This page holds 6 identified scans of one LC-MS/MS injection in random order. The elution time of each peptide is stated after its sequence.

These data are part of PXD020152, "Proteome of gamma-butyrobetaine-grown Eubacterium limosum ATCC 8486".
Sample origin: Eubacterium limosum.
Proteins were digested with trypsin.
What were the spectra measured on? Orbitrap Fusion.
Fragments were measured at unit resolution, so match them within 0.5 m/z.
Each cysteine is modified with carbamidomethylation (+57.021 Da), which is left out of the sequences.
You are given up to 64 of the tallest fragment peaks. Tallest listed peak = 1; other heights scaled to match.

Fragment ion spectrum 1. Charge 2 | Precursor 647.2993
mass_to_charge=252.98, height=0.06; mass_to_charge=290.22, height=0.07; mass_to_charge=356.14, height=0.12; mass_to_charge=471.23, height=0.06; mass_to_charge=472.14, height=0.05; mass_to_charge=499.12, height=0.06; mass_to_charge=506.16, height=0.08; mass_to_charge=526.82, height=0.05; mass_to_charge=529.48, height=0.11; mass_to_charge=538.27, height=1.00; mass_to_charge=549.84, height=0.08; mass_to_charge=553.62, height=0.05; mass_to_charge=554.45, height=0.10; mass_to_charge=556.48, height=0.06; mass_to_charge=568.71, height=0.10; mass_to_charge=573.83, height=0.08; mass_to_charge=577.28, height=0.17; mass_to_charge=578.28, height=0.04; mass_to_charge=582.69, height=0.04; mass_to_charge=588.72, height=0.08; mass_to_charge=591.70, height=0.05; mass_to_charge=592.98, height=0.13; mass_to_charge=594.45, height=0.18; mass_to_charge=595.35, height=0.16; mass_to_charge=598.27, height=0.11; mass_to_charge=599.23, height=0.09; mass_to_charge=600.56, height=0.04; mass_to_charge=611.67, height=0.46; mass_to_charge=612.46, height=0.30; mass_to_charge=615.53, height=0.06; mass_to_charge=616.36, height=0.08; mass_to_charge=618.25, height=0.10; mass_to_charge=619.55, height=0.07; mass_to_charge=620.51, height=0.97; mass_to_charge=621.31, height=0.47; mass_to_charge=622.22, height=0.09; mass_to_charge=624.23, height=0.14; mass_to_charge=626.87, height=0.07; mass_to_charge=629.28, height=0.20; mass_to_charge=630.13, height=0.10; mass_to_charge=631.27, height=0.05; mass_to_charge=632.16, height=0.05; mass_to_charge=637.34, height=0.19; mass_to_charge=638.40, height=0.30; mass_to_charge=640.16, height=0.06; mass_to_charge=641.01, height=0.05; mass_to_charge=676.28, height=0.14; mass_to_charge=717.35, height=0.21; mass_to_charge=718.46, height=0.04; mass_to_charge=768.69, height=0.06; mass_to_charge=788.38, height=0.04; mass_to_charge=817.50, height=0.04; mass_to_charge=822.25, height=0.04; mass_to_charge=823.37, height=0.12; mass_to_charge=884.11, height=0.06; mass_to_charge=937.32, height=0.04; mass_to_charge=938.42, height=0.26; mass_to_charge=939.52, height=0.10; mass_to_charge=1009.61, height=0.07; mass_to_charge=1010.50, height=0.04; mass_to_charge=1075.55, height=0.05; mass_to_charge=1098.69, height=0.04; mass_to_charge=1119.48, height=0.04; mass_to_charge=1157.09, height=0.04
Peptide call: FAHDFVASEDR (prob. 99%)
Peak labels: y2 (290.22); b3 (356.14); b4 (471.23); y4 (506.16); y9(2+) (538.27); y10(2+) (573.83); y5 (577.28); y5+i (578.28); b5 (618.25); p-H2O(2+) (638.40); y6 (676.28); b6 (717.35); b6+i (718.46); b7 (788.38); y7 (823.37); y8 (938.42); y8+i (939.52); y9 (1075.55); b10 (1119.48)
tR = 23.6 min

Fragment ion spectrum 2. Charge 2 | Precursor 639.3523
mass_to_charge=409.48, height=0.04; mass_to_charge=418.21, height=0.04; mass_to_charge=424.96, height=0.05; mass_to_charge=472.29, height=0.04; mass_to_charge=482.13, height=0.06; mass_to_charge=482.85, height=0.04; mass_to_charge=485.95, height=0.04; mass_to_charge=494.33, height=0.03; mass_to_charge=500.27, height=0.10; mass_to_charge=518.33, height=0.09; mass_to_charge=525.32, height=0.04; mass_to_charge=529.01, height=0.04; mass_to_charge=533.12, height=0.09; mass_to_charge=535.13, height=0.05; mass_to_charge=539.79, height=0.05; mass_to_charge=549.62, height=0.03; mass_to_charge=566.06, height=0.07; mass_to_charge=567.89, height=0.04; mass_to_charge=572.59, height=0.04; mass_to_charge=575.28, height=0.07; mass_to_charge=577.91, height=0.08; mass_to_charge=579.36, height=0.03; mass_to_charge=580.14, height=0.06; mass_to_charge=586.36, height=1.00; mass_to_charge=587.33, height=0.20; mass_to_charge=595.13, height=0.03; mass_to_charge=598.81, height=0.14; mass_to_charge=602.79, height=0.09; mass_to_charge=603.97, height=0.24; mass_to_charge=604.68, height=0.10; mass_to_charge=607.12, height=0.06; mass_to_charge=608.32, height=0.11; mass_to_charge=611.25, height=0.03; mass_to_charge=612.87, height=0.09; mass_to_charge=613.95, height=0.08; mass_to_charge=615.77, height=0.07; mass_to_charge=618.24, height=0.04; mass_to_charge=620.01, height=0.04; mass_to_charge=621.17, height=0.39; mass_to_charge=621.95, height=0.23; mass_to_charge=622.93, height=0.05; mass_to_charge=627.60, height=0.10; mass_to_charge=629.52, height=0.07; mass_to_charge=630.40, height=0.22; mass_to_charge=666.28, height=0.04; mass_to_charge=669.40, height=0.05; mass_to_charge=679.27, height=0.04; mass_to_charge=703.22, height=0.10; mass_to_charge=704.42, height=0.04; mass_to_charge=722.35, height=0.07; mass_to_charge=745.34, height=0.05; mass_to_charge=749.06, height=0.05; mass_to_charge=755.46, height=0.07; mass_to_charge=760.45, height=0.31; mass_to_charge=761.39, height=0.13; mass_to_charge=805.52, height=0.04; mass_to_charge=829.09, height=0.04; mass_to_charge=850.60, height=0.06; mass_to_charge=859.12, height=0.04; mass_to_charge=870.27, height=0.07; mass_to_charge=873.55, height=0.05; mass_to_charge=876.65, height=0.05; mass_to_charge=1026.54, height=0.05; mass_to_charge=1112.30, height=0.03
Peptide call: TTTTIGVADALSK (prob. 99%)
Peak labels: y4 (418.21); b5-H2O (500.27); b5 (518.33); y5 (533.12); b6 (575.28); p-H2O(2+) (630.40); y7 (703.22); b8 (745.34); y8 (760.45); y8+i (761.39); y9 (873.55); b11-H2O (1026.54)
tR = 39.9 min

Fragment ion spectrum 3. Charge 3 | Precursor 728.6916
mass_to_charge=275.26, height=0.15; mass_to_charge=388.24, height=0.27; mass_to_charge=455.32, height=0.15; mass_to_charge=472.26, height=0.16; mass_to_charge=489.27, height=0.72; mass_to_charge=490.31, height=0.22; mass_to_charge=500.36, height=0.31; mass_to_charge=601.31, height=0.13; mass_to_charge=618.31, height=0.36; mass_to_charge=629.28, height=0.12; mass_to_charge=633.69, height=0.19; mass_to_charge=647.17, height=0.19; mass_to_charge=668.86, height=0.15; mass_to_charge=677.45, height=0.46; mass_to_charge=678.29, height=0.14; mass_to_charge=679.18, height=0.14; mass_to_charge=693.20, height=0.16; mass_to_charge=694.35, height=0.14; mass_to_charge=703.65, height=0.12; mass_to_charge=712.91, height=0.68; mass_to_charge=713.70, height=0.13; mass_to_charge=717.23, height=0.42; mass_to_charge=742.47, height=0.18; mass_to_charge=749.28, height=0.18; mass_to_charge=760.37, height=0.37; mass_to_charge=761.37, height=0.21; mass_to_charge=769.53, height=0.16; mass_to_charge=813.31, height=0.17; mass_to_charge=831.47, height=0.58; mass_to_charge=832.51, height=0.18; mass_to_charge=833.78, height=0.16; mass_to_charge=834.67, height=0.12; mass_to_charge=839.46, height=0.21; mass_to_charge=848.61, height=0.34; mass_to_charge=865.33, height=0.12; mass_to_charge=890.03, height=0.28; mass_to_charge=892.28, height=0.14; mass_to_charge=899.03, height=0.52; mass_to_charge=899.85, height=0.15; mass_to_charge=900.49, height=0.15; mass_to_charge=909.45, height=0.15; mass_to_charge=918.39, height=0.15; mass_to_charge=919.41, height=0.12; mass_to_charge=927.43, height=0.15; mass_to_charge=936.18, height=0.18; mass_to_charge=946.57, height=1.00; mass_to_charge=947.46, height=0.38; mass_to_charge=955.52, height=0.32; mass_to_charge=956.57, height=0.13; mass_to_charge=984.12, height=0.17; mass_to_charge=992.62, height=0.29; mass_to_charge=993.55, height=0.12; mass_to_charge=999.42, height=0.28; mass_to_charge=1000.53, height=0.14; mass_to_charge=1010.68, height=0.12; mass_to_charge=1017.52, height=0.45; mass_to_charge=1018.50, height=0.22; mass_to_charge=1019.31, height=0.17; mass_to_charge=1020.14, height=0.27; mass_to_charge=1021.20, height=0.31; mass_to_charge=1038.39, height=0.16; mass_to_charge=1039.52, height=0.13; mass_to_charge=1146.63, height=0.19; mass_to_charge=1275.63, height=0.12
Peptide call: ISLGFEIASVEECMETLQK (prob. 99%)
Peak labels: y2 (275.26); y3 (388.24); y7(2+) (455.32); y4-NH3 (472.26); y4 (489.27); b10-H2O(2+) (500.36); y5-NH3 (601.31); y5 (618.31); b6-H2O or b12-H2O(2+) (629.28); y10(2+) (633.69); b6 (647.17); y11(2+) (677.45); y12(2+) (712.91); b7-H2O (742.47); y6 (749.28); b7 (760.37); b7+i (761.37); y13(2+) (769.53); b8 (831.47); b8+i (832.51); y14(2+) (833.78); b15-H2O(2+) (839.46); b15(2+) (848.61); b16-H2O(2+) (890.03); b16(2+) (899.03); b9-H2O (900.49); y7 (909.45); b9 (918.39); y16(2+) (936.18); b17-H2O(2+) (946.57); b17(2+) (955.52); y17(2+) (992.62); b18-H2O(2+) (1010.68); b10 (1017.52); b10+i (1018.50); y8 (1038.39); y8+i (1039.52); b11 (1146.63); b12 (1275.63)
tR = 40.9 min

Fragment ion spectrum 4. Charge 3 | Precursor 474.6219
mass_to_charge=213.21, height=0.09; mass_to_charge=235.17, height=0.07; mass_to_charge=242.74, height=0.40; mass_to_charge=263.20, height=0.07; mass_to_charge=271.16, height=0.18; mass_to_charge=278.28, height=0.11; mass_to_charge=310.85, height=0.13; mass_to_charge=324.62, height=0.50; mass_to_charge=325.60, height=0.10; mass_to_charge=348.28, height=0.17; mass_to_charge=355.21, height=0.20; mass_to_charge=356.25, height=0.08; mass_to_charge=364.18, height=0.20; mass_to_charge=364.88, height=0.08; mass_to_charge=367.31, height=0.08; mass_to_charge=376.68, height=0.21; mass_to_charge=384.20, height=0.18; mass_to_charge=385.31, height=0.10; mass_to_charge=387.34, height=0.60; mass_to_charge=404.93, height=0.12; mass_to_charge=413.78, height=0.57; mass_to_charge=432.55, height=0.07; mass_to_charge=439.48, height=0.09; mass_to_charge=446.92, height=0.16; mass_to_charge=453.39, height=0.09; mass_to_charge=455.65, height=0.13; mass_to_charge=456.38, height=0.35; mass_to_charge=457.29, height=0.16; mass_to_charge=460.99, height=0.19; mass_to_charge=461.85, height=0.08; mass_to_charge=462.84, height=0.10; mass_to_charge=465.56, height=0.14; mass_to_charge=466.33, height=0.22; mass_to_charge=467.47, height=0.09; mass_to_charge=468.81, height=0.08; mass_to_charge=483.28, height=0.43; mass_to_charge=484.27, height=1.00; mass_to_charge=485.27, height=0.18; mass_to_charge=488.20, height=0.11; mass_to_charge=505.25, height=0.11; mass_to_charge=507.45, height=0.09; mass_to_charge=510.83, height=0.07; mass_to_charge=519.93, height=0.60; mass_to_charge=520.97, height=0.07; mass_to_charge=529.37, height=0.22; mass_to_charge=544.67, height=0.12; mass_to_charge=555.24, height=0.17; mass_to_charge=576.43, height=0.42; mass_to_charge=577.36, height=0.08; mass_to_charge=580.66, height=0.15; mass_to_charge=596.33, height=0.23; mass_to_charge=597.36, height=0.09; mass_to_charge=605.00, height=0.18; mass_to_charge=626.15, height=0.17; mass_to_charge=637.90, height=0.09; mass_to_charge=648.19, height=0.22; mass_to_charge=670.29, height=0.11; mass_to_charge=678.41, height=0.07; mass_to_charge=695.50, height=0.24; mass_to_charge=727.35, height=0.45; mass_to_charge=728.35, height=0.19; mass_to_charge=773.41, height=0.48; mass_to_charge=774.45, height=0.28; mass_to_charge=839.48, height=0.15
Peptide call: GNVLVLVGDAPLVR (prob. 99%)
Peak labels: y4(2+) (242.74); b3 (271.16); y5(2+) (278.28); b7(2+) (348.28); y7(2+) (364.18); b8(2+) (376.68); b4 (384.20); y3 (387.34); y8(2+) (413.78); y4-H2O or b5-NH3 (466.33); p-H2O(3+) (468.81); b5 (483.28); y4 (484.27); y4+i (485.27); y10-H2O(2+) (510.83); y10(2+) (519.93); y5 (555.24); y11(2+) (576.43); b6 (596.33); b6+i (597.36); y12(2+) (626.15); y6 (670.29); b7-NH3 (678.41); b7 (695.50); y7 (727.35); y7+i (728.35)
tR = 34.2 min

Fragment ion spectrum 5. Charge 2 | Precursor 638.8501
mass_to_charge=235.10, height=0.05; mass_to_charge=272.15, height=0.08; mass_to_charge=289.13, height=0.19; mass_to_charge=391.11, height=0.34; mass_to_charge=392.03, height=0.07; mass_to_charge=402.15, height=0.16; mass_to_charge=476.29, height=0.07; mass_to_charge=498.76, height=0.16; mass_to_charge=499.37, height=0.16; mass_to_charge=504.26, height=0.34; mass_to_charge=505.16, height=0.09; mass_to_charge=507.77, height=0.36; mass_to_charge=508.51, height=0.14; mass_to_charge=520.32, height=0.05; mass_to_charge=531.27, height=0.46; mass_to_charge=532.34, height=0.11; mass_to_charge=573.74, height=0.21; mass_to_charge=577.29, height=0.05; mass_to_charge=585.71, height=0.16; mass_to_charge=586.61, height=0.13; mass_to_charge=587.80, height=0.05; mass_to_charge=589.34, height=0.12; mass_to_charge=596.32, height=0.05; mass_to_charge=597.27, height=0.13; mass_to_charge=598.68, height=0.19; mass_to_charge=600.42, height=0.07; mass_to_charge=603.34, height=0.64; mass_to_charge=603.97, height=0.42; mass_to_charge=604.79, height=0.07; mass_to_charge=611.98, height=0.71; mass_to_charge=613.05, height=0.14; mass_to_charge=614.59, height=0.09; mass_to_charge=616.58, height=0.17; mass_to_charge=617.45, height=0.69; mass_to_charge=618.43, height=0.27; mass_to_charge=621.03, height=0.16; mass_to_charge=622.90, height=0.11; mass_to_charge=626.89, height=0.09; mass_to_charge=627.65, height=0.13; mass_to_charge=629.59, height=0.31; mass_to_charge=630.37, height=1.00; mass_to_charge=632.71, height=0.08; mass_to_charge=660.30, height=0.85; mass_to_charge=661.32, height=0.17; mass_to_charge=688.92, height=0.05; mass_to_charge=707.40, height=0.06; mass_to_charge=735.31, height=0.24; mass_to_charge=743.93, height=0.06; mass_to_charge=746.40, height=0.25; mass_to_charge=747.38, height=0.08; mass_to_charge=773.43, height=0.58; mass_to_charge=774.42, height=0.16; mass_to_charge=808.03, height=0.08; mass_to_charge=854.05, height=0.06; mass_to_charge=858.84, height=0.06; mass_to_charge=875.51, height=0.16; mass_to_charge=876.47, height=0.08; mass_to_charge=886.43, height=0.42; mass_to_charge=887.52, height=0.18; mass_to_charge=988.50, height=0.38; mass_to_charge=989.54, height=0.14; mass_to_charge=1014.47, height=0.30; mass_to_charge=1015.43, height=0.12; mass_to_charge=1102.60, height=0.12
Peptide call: VYQIIEEINR (prob. 99%)
Peak labels: a2 (235.10); y2-NH3 (272.15); y2 (289.13); b3 (391.11); b3+i (392.03); y3 (402.15); a4 (476.29); b4 (504.26); b4+i (505.16); y8(2+) (507.77); y4 (531.27); y4+i (532.34); y9(2+) or a5 (589.34); b5-NH3 (600.42); b5 (617.45); b5+i (618.43); p-H2O(2+) (629.59); y5 (660.30); y5+i (661.32); b6 (746.40); b6+i (747.38); y6 (773.43); y6+i (774.42); b7 (875.51); b7+i (876.47); y7 (886.43); y7+i (887.52); b8 (988.50); b8+i (989.54); y8 (1014.47); y8+i (1015.43); b9 (1102.60)
tR = 29.9 min

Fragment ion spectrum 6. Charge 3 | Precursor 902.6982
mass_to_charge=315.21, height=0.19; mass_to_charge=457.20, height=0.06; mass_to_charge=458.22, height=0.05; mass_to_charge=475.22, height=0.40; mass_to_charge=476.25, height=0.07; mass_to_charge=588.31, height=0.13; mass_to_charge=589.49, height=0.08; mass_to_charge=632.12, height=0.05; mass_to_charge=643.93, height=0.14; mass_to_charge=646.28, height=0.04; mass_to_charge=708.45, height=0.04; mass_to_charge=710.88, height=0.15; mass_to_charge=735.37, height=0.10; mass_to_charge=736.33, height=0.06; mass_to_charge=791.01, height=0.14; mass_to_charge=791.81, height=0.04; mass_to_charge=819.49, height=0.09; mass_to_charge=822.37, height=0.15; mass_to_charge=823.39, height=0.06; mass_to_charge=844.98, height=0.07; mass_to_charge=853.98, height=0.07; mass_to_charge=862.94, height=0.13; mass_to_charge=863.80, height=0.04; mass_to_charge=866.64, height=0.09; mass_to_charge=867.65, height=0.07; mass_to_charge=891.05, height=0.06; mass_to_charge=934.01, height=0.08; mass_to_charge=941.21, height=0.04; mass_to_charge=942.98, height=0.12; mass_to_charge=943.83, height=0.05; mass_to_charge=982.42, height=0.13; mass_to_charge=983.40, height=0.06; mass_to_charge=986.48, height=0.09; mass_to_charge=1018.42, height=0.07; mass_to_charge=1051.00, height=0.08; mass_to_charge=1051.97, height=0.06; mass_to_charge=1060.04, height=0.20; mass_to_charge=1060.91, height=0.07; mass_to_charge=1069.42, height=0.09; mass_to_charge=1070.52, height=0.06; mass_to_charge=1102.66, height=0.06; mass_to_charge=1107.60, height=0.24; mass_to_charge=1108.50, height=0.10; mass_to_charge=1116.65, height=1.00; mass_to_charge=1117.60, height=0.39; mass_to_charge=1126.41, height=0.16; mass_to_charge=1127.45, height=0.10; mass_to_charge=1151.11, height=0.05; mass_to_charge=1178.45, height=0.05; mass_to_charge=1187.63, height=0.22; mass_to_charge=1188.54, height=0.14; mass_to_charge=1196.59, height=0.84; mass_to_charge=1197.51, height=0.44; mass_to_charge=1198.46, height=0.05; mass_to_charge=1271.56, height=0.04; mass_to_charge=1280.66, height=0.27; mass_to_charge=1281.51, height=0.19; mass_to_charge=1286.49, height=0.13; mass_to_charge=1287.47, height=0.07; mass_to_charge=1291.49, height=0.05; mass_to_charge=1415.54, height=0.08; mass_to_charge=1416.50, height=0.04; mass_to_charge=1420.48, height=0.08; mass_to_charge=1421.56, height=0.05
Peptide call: CEEYHALDCIECGSCSFICPAK (prob. 99%)
Peak labels: y3 (315.21); y4-H2O (457.20); y4 (475.22); y4+i (476.25); y5 (588.31); y11(2+) (643.93); b10(2+) (646.28); y12(2+) (708.45); b11(2+) (710.88); y6 (735.37); y6+i (736.33); b12(2+) (791.01); b13(2+) (819.49); y7 (822.37); y7+i (823.39); y14(2+) (844.98); b14-H2O(2+) (853.98); b14(2+) (862.94); b15(2+) (942.98); y8 (982.42); y8+i (983.40); b16(2+) (986.48); b8 (1018.42); b17-H2O(2+) (1051.00); b17(2+) (1060.04); y9 (1069.42); y9+i (1070.52); b18-H2O(2+) (1107.60); b18(2+) (1116.65); y10 (1126.41); y10+i (1127.45); b9 (1178.45); b19-H2O(2+) (1187.63); b19(2+) (1196.59); b21-H2O(2+) (1271.56); b21(2+) (1280.66); y11 (1286.49); y11+i (1287.47); b10 (1291.49); y12 (1415.54); y12+i (1416.50); b11 (1420.48); b11+i (1421.56)
tR = 31.1 min